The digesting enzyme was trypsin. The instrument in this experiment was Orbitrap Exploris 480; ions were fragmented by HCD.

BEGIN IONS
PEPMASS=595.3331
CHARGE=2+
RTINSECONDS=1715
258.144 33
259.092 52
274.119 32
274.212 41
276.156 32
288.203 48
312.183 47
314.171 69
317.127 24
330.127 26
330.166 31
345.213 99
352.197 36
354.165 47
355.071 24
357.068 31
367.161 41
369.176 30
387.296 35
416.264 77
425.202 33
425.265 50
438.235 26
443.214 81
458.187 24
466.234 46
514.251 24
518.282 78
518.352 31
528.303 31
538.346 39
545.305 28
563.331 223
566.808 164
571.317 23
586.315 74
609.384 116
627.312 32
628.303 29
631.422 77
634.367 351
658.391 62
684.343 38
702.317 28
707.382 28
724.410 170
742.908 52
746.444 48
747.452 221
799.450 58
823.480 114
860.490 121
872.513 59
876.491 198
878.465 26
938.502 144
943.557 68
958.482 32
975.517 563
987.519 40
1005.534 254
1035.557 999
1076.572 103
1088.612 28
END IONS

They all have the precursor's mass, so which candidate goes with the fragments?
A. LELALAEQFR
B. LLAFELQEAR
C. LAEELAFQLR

C

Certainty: 99%
Identified fragments: y5 = 634.367, y8 = 1005.534, y4 = 563.331, y6 = 747.452, y7 = 876.491, y9 = 1076.572, b4 = 443.214, y3 = 416.264, b3 = 314.171, y2 = 288.203, y8-H2O = 987.519, b4-H2O = 425.202, int. AEE = 330.127
Probably mixed in: NMATIIEVAAR (2+), giving b3 = 317.127, y5 = 545.305, y6 = 658.391, y9 = 943.557